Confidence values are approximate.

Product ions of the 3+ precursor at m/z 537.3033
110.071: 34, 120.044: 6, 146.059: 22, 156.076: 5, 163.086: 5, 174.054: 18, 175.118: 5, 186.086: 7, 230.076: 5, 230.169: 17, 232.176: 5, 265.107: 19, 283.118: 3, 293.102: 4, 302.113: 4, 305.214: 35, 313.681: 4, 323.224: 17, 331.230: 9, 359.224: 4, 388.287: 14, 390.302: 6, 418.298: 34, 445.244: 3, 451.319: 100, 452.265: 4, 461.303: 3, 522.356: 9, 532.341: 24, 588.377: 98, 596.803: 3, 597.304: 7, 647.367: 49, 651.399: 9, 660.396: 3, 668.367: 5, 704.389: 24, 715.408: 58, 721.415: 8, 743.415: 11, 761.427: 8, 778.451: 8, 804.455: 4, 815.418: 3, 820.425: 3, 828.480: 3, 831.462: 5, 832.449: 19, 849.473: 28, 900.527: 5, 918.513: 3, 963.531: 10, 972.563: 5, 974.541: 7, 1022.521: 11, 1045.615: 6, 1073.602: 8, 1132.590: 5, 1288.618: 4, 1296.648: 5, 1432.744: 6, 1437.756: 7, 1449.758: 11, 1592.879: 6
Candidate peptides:
1) [TMTpro]-INDGQW[Trp->Kynurenin]HK[TMTpro] 0.90
Mods: a TMTpro tag on the N-terminus, oxidation to kynurenine on W6 and a TMTpro tag on K8
Error: +0.7 ppm
Protein match: Laminin subunit alpha-2 (Lama2, Q60675)
Protein positions: 2838-2845
Precursor neutral mass: 1608.888 Da
Fragment ions: 451.319 -> y1, 588.377 -> y2, 647.367 -> b3, 305.214 -> intact tag, 110.071 -> imm. H, 418.298 -> b1, 532.341 -> b2, 704.389 -> b4, 832.449 -> b5, 1022.521 -> b6, 963.531 -> y5, 761.427 -> y3-NH3, 778.451 -> y3, 186.086 -> internal GQ, 390.302 -> a1, 230.076 -> internal ND, 804.455 -> a5, 815.418 -> b5-NH3, 445.244 -> y4-NH3²⁺, 596.803 -> y7²⁺

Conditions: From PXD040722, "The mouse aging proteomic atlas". Sample source (organism): Mus musculus. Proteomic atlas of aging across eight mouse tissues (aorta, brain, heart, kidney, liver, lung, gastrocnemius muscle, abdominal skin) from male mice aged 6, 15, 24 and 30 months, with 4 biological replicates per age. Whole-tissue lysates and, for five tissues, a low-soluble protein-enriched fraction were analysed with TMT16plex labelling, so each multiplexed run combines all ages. Conditions of this sample: strain: C57BL/6J; genotype: wild type; mixed in run: ages 6, 15, 24 and 30 months. Peptides were produced with trypsin as the protease. These spectra were measured on Orbitrap Fusion Lumos.